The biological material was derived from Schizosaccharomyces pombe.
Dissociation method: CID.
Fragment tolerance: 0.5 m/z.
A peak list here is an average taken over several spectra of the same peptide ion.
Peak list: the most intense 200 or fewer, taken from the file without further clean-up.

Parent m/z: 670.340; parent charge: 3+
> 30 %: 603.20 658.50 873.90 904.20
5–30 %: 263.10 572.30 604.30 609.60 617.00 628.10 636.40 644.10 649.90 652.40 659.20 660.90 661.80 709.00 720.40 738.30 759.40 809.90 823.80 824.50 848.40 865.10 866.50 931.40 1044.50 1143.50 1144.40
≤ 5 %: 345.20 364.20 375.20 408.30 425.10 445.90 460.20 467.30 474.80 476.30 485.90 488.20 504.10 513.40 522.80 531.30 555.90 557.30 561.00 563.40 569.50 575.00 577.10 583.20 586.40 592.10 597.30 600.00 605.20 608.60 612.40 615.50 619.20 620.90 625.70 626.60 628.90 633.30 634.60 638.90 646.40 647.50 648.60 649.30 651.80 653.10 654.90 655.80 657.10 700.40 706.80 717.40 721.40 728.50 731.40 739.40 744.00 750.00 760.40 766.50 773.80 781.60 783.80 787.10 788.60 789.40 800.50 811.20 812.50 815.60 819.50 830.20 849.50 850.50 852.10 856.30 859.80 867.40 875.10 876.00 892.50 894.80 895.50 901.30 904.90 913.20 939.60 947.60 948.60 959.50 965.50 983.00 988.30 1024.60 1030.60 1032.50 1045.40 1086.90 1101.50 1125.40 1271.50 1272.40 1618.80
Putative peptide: LAC(cam)TEALGDLVKPYNTPF (99%)
Modified residues: carbamidomethylation on C3 | Elemental formula: C91H141N21O28S | Calculated mass: 2007.9976 Da | Explained intensity: 51% | Bonds covered: 11 of 17 | Protein's organism: Schizosaccharomyces pombe | Order taken from the database: L1-C3, T4-A6, P13-Y14, P17-F18
Peak annotations:
ion	m/z
y2	263.10
b3	345.20
y3	364.20
b10^2	522.80
b11^2	572.30
y10^2	597.30
y11^2	625.70
b12^2	636.40
b6	646.40
y13-H2O^2	709.00
y6-H2O	720.40
y6-H2O isotope	721.40
y6	738.30
y6 isotope	739.40
b7	759.40
b7 isotope	760.40
b14^2	766.50
b15^2 or y15-H2O^2	823.80
y7-H2O	848.40
y7-H2O isotope	849.50
b16-H2O^2	865.10
y7	866.50
y7 isotope	867.40
b16^2	873.90
y16-H2O^2	904.20
b9	931.40
y8	965.50
b10	1044.50
b10 isotope	1045.40
b11	1143.50
b11 isotope	1144.40